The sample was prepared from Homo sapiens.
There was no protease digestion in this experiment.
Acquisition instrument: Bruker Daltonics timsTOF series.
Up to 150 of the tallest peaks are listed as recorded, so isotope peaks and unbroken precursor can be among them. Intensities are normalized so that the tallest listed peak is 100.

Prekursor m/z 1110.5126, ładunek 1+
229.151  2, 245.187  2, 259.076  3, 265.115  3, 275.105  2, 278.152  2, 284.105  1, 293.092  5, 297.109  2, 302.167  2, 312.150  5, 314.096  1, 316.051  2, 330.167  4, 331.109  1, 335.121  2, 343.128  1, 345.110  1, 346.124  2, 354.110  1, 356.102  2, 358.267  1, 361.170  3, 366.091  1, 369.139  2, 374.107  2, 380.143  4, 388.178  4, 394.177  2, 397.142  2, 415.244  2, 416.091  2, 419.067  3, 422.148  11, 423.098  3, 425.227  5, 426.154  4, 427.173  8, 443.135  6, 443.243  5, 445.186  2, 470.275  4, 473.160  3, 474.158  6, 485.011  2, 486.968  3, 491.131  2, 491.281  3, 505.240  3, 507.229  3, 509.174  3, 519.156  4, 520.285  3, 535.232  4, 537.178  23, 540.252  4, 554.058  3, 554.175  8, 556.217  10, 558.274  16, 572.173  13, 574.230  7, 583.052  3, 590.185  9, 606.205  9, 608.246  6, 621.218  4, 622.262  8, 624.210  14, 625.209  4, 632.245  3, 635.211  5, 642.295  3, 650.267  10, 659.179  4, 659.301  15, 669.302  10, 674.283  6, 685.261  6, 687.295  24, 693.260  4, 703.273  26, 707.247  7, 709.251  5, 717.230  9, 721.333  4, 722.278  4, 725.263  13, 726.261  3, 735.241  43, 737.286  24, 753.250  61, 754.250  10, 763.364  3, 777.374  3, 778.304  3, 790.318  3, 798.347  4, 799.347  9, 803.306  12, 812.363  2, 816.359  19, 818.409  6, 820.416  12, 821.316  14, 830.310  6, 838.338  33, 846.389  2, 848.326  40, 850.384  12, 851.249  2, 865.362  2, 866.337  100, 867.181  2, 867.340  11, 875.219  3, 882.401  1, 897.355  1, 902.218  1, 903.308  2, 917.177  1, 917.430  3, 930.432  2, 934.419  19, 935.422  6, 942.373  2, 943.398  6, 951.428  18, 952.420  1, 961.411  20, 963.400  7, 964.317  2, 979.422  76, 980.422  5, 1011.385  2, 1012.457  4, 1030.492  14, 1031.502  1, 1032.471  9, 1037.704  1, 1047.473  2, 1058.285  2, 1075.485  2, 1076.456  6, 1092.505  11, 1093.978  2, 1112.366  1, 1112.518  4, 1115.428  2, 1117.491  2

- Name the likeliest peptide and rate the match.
  YEEDSELLL, secure, 99%

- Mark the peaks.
  m/z 245.187: y2
m/z 358.267: y3
m/z 818.409: y7
m/z 422.148: b3
m/z 537.178: b4
m/z 624.210: b5
m/z 753.250: b6
m/z 866.337: b7
m/z 979.422: b8
m/z 606.205: b5-H2O
m/z 735.241: b6-H2O
m/z 848.326: b7-H2O
m/z 961.411: b8-H2O
m/z 265.115: a2
m/z 725.263: a6
m/z 838.338: a7
m/z 951.428: a8
m/z 1092.505: precursor-H2O
m/z 312.150: int(SEL-H2O)
m/z 330.167: int(SEL)
m/z 443.243: int(SELL)
m/z 445.186: int(DSEL)
m/z 625.209: b5 M+1
m/z 726.261: a6 M+1
m/z 754.250: b6 M+1
m/z 867.340: b7 M+1
m/z 952.420: a8 M+1
m/z 980.422: b8 M+1

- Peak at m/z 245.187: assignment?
  At m/z 245.187: y2, corresponding to the last 2 residues (LL), charge 1+.

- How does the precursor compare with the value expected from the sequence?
  The calculated m/z equals 1110.5201; accordingly, the error equals -6.8 ppm.

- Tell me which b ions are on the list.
  b3, b4, b5, b6, b7 and b8.